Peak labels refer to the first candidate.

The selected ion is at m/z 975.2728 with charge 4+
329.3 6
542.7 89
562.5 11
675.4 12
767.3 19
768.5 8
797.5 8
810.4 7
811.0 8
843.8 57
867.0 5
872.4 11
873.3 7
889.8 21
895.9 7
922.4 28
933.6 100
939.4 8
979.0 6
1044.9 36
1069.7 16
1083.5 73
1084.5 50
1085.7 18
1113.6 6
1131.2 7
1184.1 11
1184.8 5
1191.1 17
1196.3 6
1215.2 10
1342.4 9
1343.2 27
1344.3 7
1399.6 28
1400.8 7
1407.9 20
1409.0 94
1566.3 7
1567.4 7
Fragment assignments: 542.7 -> y7++, 562.5 -> y2, 675.4 -> y3, 889.8 -> y5, 922.4 -> b15++ or y14++, 1083.5 -> y7, 1084.5 -> y7 13C, 1113.6 -> y18++, 1215.2 -> b20++, 1399.6 -> b24-H2O++ or b24-NH3++
Plausible peptides: {"NAPTPQEFK[TMT6plex]EGEDAVIVC[Carbamidomethyl]DVVSSLPPTIIWK[TMT6plex]": 0.90}
Chemical formula: C171[13C]8H283N39[15N]2O53S
Calculated monoisotopic mass: 3897.0640 Da
Matched intensity: 37%
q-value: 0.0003
Protein match: Neural cell adhesion molecule 1 (Ncam1, P13595)

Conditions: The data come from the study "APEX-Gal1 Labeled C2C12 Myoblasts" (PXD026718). The biological material was derived from Mus musculus. Sample details: strain: C2C12; material: myoblast cells; treatment: APEX-galectin-1 proximity labeling; extract: streptavidin enrichment of biotinylated proteins. The digestion used trypsin. How were the spectra acquired? On Orbitrap Fusion, using CID. The fragment scans are low resolution (about ±0.5 m/z).